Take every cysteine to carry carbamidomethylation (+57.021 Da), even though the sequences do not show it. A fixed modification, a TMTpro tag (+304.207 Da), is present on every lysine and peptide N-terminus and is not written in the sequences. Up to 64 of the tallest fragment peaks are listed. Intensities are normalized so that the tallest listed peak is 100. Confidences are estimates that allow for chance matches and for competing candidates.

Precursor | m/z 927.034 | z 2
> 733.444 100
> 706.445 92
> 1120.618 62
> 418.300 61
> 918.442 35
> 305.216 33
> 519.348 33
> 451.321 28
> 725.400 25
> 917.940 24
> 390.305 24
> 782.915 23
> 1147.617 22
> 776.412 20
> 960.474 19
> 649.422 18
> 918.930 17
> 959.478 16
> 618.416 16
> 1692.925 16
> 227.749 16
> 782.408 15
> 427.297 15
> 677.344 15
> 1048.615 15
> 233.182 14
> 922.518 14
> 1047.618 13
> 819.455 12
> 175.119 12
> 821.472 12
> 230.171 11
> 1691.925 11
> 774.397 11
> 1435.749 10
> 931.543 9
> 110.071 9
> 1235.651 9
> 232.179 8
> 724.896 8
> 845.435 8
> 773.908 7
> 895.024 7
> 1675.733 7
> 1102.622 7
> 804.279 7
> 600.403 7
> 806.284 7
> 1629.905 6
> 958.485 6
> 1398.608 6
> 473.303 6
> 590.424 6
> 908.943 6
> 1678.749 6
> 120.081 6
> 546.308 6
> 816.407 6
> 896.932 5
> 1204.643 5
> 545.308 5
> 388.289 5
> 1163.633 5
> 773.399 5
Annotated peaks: y1 at 451.321 | y3 at 649.422 | y4 at 706.445 | y5 at 821.472 | y6 at 922.518 | y8 at 1120.618 | y9 at 1235.651 | b1 at 418.300 | b2 at 519.348 | b3 at 618.416 | b4 at 733.444 | b6 at 931.543 | b8 at 1147.617 | b9 at 1204.643 | b3-H2O at 600.403 | a1 at 390.305 | a3 at 590.424 | tag ion at 305.216
Likeliest peptide: ITVDPTTDGPTK
Reliability: 0.99
Modified residues: only the fixed ones
Chemical formula: C69[13C]14H139N15[15N]4O27
Monoisotopic mass: 1852.0439 Da
Explained intensity: 51%
Backbone bonds with an ion: 9 of 11
Protein's organism: Homo sapiens
Residues whose order the peaks leave open: P5-T6, P10-T11

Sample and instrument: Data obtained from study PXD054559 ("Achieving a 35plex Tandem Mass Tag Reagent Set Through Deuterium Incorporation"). The sample originates from Homo sapiens. Sample conditions: material: cells. Digestion: trypsin. Peptide fragmentation: HCD.